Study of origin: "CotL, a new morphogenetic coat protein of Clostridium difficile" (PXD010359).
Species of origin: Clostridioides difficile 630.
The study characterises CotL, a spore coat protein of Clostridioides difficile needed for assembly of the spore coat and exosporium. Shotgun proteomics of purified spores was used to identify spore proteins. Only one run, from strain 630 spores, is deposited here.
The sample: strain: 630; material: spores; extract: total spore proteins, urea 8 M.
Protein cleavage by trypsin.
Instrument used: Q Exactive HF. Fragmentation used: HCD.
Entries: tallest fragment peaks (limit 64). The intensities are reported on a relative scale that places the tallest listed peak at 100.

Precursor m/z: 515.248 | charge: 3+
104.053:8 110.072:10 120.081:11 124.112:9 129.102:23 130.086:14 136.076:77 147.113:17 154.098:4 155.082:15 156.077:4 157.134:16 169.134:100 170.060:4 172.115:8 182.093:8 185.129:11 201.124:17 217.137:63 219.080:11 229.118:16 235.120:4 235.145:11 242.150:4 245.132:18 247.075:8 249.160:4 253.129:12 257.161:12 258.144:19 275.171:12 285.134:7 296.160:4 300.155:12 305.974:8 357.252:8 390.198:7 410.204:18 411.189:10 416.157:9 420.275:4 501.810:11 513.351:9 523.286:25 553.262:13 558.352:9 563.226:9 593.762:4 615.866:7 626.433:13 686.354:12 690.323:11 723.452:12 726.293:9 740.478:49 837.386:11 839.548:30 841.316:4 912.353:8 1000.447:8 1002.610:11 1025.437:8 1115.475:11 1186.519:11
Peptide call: LMLADYFHYDQK, 99%
Elemental formula: C72H102N16O20S
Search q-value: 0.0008
Protein: CstA-like carbon starvation protein (CD630_23730, Q185P3)
Protein positions: 347-358
Species: Clostridioides difficile
Observed mass: 1542.722 Da
Order not shown by the fragments: L1-M2
Matched peaks: {"104.053": "M immonium", "110.072": "H immonium", "120.081": "F immonium", "129.102": "y_1-H2O", "130.086": "y_1-NH3", "136.076": "Y immonium", "147.113": "y_1", "217.137": "a_2", "245.132": "b_2", "257.161": "y_2-H2O", "258.144": "y_2-NH3", "275.171": "y_2", "300.155": "internal LAD", "390.198": "y_3", "416.157": "internal HYD", "553.262": "y_4", "563.226": "internal DYFH", "593.762": "y_9++", "690.323": "y_5", "837.386": "y_6", "1000.447": "y_7", "1115.475": "y_8", "1186.519": "y_9"}
Probable second peptide in the scan: QALDLYVNLRPIK, 3+, precursor 514.97. Ions: y_3 357.252, y_4 513.351, y_5 626.433, y_6 740.478, y_7 839.548, y_8 1002.610